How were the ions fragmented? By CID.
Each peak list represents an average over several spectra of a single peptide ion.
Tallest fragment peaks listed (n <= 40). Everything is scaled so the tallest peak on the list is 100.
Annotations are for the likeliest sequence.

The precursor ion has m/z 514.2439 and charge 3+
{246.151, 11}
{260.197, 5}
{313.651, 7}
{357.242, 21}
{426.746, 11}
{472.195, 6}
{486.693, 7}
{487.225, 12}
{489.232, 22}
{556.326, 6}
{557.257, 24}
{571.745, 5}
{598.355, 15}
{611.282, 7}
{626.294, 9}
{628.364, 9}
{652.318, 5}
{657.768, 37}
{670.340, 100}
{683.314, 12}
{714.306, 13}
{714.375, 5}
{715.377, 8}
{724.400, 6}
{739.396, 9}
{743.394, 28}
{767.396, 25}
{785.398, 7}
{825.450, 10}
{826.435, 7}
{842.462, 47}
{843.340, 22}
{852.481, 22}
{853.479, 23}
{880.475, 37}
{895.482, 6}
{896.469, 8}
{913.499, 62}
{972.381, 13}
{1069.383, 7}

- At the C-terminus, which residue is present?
  R, that is, arginine.

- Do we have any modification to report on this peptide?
  Yes, list deamidation on N3 and carbamidomethylation on C8.

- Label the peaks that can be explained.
  y2 +AR: 246.151
y5 +GAD: 489.232
y6 +H: 626.294
y6^2: 313.651
y7 +G: 683.314
y8 +C(cam): 843.340
y9 +E: 972.381
y9^2: 486.693
y11^2 +GL: 571.745
y13^2 +N(deam)G: 657.768
y14^2 +I: 714.306

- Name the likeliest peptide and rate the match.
  1) IIN(deam)GGLEC(cam)GHGADAR (prob. 99%)

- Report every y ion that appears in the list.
  y2, y5, y6, y7, y8, y9, y11, y13 and y14.

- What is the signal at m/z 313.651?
  Assignment for m/z 313.651: y6^2, i.e. the last 6 residues (HGADAR), charge 2+.